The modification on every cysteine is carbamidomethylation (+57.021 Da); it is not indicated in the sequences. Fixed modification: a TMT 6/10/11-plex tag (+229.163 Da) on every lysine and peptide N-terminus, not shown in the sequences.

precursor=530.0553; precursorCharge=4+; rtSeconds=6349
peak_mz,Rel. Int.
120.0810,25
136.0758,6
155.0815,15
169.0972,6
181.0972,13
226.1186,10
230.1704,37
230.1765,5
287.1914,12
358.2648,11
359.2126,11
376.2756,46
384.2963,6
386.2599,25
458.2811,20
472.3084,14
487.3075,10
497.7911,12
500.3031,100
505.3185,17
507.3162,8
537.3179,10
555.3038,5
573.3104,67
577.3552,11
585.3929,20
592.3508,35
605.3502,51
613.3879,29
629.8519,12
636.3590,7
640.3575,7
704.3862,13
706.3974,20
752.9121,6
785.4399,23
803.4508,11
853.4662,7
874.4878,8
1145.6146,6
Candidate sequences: {"GVNLPGAAVDLPAVSEK plus a sodium ion in place of a proton (+21.982 Da), site not determined": 0.90}
From protein: Pyruvate kinase PKM (PKM, P14618); Location: 208-224; Protein's organism: Homo sapiens
Fragment matches:
  155.0815 int PG
  169.0972 int PA
  226.1186 int PGA
  230.1704 whole tag
  287.1914 b1
  358.2648 a2
  376.2756 y1
  386.2599 b2
  472.3084 a3
  487.3075 y2-H2O
  500.3031 b3
  505.3185 y2
  555.3038 y8(2+)
  585.3929 a4
  592.3508 y3
  613.3879 b4
  640.3575 y10(2+)
  704.3862 y12(2+)
  752.9121 y13(2+)
  1145.6146 b10

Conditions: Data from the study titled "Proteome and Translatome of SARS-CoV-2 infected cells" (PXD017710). Organism: Homo sapiens. Sample details: run type: fraction series; material: cells; fraction: 5. Proteins were digested with trypsin. Acquisition details: instrument Q Exactive HF, fragmentation HCD.